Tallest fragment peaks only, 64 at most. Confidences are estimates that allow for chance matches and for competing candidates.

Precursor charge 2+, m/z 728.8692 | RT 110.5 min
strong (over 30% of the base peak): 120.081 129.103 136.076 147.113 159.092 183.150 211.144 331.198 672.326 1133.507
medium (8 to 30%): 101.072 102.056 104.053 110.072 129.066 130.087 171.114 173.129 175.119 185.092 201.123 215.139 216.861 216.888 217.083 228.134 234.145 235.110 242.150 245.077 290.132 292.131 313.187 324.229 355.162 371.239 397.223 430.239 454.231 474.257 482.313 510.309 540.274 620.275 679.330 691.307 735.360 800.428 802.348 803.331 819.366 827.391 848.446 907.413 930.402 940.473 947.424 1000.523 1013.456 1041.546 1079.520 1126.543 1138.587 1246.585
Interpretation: LPLWQQACADPSK (99%)
Mods: none | Molecular formula: C65H101N17O19S | Precursor mass error: +4.0 ppm | Matched intensity: 55% | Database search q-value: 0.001 | Species: Homo sapiens | Measured neutral mass: 1455.724 Da | Residues whose order the peaks leave open: A9-D10
Fragment matches:
| m/z | ion |
|---|---|
| 101.072 | imm. Q |
| 129.103 | y1-H2O |
| 130.087 | y1-NH3 |
| 147.113 | y1 |
| 159.092 | imm. W |
| 183.150 | a2 |
| 185.092 | internal PS |
| 211.144 | b2 |
| 234.145 | y2 |
| 313.187 | y3-H2O |
| 324.229 | b3 |
| 331.198 | y3 |
| 397.223 | internal PLW |
| 482.313 | a4 |
| 510.309 | b4 |
| 620.275 | y6 |
| 672.326 | y12++ |
| 691.307 | y7 |
| 802.348 | y8-NH3 |
| 819.366 | y8 |
| 930.402 | y9-NH3 |
| 940.473 | b8 |
| 947.424 | y9 |
| 1126.543 | b10 |
| 1133.507 | y10 |
| 1246.585 | y11 |

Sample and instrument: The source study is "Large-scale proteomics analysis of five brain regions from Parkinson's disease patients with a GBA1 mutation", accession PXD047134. Organism of origin: Homo sapiens. Sample conditions: material: brain tissue; clinical group: idiopathic Parkinson's disease. The peptides result from digestion with trypsin. MS/MS on Q Exactive HF, fragmentation by HCD.